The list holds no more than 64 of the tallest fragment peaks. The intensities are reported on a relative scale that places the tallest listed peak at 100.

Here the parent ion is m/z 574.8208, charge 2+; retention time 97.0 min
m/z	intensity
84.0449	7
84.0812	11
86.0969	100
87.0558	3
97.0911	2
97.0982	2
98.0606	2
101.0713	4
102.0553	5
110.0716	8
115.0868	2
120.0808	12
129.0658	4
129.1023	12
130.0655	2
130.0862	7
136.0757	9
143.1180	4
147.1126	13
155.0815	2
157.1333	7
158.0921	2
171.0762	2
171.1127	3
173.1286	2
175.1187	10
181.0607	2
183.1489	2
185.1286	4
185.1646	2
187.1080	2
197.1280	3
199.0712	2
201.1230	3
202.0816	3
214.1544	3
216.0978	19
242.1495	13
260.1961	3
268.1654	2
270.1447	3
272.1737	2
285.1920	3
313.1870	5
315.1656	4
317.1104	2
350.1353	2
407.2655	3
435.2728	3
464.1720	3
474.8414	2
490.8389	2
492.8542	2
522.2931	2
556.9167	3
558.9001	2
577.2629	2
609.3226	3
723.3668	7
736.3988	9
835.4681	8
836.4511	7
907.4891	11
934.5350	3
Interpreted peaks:
- y_1 +K, 147.1126
- y_2 +I, 260.1961
- y_3 +F, 407.2655
- y_4 +N(+0.98), 522.2931
- y_5 +S, 609.3226
- y_6 +N, 723.3668
- y_7 +L, 836.4511
- y_8 +A, 907.4891
- b_2 +AG, 129.0658
- b_3 +I, 242.1495
- b_4 +A, 313.1870
- y_1-H2O, 129.1023
- y_1-NH3, 130.0862
- a_2, 101.0713
- a_3, 214.1544
- a_4, 285.1920
- int. GI-CO, 143.1180
- int. IA-CO, 157.1333
- int. GI, 171.1127
- int. IA, 185.1286
- int. NS, 202.0816
- int. LNS, 315.1656
- int. NSN(+0.98), 317.1104
- int. SN(+0.98)F, 350.1353
- Imm-K-NH3, 84.0812
- Imm-L/I, 86.0969
- Imm-N, 87.0558
- Imm-F, 120.0808
Peptide call: AGIALNSN(+0.98)FIK
Conf.: 98%
Formula: C52H85N13O16
Monoisotopic mass: 1147.6237 Da
Cleavages seen: 9 of 10
Order taken from the database: A1-G2

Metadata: Recorded for this sample: material: archaeological vase residue (pulverized pottery); extract: SDS digest with trypsin (S-Trap). The proteins were cleaved with trypsin. Note that the data were acquired on Q Exactive Plus with HCD fragmentation.